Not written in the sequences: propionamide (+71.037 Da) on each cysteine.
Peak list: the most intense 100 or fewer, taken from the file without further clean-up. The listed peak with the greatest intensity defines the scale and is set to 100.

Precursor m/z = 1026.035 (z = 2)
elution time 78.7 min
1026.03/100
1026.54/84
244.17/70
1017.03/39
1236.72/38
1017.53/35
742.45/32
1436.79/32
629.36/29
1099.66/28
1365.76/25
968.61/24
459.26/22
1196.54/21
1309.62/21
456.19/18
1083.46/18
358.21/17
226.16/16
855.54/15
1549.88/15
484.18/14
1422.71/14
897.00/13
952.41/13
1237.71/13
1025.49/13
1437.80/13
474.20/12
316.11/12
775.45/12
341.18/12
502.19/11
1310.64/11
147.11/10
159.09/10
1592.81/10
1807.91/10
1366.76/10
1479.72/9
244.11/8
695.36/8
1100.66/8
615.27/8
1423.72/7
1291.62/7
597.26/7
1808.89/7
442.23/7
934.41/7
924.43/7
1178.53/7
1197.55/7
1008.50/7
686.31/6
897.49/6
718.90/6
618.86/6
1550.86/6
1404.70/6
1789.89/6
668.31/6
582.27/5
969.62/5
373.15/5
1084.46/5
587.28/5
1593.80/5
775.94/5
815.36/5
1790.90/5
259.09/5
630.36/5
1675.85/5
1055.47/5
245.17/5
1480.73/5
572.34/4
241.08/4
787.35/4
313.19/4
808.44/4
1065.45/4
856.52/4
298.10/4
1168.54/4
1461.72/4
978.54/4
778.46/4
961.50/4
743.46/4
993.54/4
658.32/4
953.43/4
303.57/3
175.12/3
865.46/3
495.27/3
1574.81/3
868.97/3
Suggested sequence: EEGWLAEHMLILGITNPK 0.99
Molecular formula: C93H147N23O27S; Calculated monoisotopic mass: 2050.0557 Da; Explained intensity: 90%; Cleavages seen: 17 of 17; Protein: Phosphoenolpyruvate carboxykinase, cytosolic [GTP] (PCK1, Q8HYZ4); Protein positions: 257-274; Taxon: Bos taurus; Measured neutral mass: 2050.055 Da; Stretches of unproven order: none
Fragment ions: 147.11: y1, 244.17: y2, 358.21: y3, 459.26: y4, 572.34: y5, 629.36: y6, 742.45: y7, 855.54: y8, 968.61: y9, 1099.66: y10, 1236.72: y11, 618.86: y11^2+, 1365.76: y12, 1436.79: y13, 718.90: y13^2+, 1549.88: y14, 775.45: y14^2+, 897.00: y16^2+, 961.50: y17^2+, 259.09: b2, 316.11: b3, 502.19: b4, 615.27: b5, 686.31: b6, 815.36: b7, 952.41: b8, 1083.46: b9, 1196.54: b10, 1309.62: b11, 1422.71: b12, 1479.72: b13, 1592.81: b14, 1807.91: b16, 226.16: y2-H2O, 341.18: y3-NH3, 442.23: y4-NH3, 241.08: b2-H2O, 298.10: b3-H2O, 484.18: b4-H2O, 597.26: b5-H2O, 668.31: b6-H2O, 934.41: b8-H2O, 1065.45: b9-H2O, 1178.53: b10-H2O, 1291.62: b11-H2O, 1404.70: b12-H2O, 1461.72: b13-H2O, 1574.81: b14-H2O, 1675.85: b15-H2O, 1789.89: b16-H2O, 474.20: a4, 587.28: a5, 658.32: a6, 1055.47: a9, 1168.54: a10, 1017.03: parent-H2O^2+, 1026.03: parent^2+, 244.11: int. GW, 373.15: int. EGW, 495.27: int. HMLI, 159.09: imm. W, 245.17: y2 isotope, 630.36: y6 isotope, 775.94: y14^2+ isotope, 897.49: y16^2+ isotope, 969.62: y9 isotope, 1017.53: parent-H2O^2+ isotope, 1026.54: parent^2+ isotope, 1084.46: b9 isotope, 1100.66: y10 isotope, 1197.55: b10 isotope, 1237.71: y11 isotope, 1310.64: b11 isotope, 1366.76: y12 isotope, 1423.72: b12 isotope, 1437.80: y13 isotope, 1480.73: b13 isotope, 1593.80: b14 isotope, 1790.90: b16-H2O isotope

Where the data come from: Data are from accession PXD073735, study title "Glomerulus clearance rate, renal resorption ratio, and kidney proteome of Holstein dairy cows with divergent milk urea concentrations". Taxon: Bos taurus. Sample details: strain: German Holstein; material: kidney cortex and medulla; medium: total mixed ration, 15% crude protein. Enzyme: trypsin. Instrument | Q Exactive HF.